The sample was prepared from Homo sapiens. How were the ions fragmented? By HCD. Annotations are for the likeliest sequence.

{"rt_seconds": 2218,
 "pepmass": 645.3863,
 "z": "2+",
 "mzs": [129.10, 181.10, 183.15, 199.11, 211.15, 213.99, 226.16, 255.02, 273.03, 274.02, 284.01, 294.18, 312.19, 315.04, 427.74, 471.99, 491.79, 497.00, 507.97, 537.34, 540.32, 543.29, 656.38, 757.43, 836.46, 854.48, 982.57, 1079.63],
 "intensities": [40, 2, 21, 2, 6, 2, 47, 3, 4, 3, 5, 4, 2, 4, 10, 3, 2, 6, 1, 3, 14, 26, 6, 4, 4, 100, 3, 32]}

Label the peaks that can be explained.
543.29 y5, 656.38 y6 +L, 757.43 y7 +T, 854.48 y8 +P, 427.74 y8^2+, 982.57 y9 +K, 491.79 y9^2+, 1079.63 y10 +P, 540.32 y10^2+, 211.15 b2 +PI, 836.46 y8-H2O, 183.15 a2, 181.10 internal-PT-H2O, 199.11 internal-PT, 226.16 internal-PK, 294.18 internal-PTL-H2O, 312.19 internal-PTL, 537.34 internal-PKPTL

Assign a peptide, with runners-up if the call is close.
PIPKPTLPSPSR (near certain, 99%)

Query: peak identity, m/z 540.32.
At m/z 540.32: y10^2+, corresponding to the last 10 residues (PKPTLPSPSR), charge 2+.

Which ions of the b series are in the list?
b2.